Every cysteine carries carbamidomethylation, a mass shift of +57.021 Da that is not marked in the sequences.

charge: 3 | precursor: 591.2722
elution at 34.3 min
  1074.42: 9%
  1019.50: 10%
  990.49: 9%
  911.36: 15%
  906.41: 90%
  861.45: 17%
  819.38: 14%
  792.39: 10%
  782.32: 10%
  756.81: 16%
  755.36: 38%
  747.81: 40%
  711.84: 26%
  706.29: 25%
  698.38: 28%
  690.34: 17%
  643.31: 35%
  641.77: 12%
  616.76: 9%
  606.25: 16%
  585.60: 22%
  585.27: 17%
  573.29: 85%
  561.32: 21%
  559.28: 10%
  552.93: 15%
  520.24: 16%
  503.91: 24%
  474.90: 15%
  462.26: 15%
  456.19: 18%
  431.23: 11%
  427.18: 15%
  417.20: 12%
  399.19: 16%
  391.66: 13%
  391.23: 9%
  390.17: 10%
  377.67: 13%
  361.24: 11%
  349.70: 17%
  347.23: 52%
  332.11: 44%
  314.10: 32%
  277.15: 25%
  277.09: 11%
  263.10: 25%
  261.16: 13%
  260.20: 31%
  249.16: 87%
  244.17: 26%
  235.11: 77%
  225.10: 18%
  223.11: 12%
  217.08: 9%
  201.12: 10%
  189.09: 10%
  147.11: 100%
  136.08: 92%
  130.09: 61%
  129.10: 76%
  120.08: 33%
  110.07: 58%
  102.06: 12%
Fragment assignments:
102.06	Imm-E
110.07	Imm-H
120.08	Imm-F
129.10	y1-H2O
130.09	y1-NH3
136.08	Imm-Y
147.11	y1
225.10	internal SH
235.11	a2
260.20	y2
263.10	b2
349.70	y6++
361.24	y3
391.66	b7++
431.23	y7++
456.19	b8++
474.90	y12+++
503.91	y13+++
552.93	y14+++
561.32	y5
585.27	prec-H2O+++
585.60	prec-NH3+++
606.25	b10++
641.77	b11++
643.31	y11++
698.38	y6
706.29	b12++
711.84	y12++
747.81	b13-H2O++
755.36	y13++
756.81	b13++
782.32	b7
861.45	y7
911.36	b8
990.49	y8
1074.42	b9
Proposed peptides:
1. N[Deamidated]FSHGTHEYHAETIK, 99%
PTMs: deamidation on N1
Molecular formula: C78H110N22O26
Calculated mass: 1770.7962 Da
Precursor mass error: -0.8 ppm
Protein: Pyruvate kinase PKM (PKM, P14618)
Protein's organism: Homo sapiens
Precursor neutral mass: 1770.795 Da

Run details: This one is from Homo sapiens. Sample details: material: saliva; clinical group: healthy; fraction: 6. Fragmentation method: HCD.